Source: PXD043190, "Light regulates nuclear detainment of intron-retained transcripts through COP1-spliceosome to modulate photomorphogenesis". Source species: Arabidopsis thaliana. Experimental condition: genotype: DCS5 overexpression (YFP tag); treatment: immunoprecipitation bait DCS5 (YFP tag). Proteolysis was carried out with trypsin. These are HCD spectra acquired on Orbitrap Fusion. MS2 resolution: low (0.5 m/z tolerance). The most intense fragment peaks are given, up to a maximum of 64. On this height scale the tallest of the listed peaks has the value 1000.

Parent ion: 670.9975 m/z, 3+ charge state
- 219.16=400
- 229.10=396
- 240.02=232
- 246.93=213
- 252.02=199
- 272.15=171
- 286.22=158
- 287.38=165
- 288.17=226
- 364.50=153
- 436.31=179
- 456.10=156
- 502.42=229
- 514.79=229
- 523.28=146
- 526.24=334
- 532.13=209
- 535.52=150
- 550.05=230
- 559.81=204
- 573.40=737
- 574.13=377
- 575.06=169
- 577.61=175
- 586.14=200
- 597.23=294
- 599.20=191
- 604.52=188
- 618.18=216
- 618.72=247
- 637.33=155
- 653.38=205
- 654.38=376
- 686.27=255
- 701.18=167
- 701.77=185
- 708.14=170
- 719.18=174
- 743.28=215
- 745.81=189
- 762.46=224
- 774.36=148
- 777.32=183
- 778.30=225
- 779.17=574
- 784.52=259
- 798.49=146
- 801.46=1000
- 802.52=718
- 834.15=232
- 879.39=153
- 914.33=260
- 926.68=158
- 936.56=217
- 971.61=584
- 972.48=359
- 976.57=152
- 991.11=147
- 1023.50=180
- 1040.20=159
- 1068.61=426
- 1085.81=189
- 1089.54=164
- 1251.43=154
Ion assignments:
y7: 801.46
y5: 573.40
y9: 971.61
b8: 779.17
a2: 219.16
b2-H2O: 229.10
b13-H2O(2+): 654.38
y9 13C: 972.48
y7-NH3: 784.52
y6: 686.27
y4: 502.42
y2: 288.17
b2: 246.93
b7: 708.14
y5(2+): 287.38
b10: 1040.20
Suggested sequence: M(+15.99)VGSDDSAFNGLDLATLIR
Confidence: very high, 99%
Formula: C85H139N23O31S | Calculated monoisotopic mass: 2009.9728 Da | Precursor error: -1.1 ppm | Explained intensity: 38% | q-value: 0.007 | Neutral mass: 2009.971 Da | Order not shown by the fragments: M1-V2, G3-S7, F9-N10, G11-L12, T16-L17, I18-R19